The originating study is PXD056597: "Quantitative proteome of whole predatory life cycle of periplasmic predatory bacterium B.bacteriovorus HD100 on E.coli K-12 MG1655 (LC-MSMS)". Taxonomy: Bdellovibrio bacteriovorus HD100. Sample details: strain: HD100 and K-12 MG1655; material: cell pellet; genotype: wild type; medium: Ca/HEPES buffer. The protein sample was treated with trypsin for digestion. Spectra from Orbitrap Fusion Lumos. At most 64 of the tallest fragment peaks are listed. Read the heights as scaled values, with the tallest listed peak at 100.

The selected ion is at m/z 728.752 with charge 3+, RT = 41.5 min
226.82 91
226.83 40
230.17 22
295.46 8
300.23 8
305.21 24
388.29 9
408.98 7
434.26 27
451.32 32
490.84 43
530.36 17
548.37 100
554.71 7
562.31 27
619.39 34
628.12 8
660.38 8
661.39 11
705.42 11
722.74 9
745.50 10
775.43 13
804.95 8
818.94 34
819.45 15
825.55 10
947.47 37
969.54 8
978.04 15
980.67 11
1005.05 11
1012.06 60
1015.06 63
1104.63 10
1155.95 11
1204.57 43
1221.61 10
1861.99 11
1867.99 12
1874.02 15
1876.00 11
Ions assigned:
y1 +K(+304.21) 451.32
y2 +P 548.37
y3 +K(+304.21) 980.67
y3^2+ 490.84
y6^2+ +AAD 619.39
y8^2+ +GD 705.42
b1 +(+304.21)-E 434.26
b2 +Q 562.31
b3 +V 661.39
b4 +N 775.43
b6 +GD 947.47
b9 +AAD 1204.57
b10^2+ +K(+304.21) 818.94
y2-H2O 530.36
parent-H2O^3+ 722.74
cleaved tag 305.21
Rank 1: (+304.21)-EQVNGDAADK(+304.21)PK(+304.21)
Conf.: 99%
Monoisotopic mass: 2183.2368 Da | Matched intensity: 49% | Backbone bonds with an ion: 8 of 11 | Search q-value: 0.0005 | Protein match: Ribonuclease R (vacB, Q6MQN7) | Precursor neutral mass: 2183.234 Da | Order taken from the database: G5-D6, A7-D9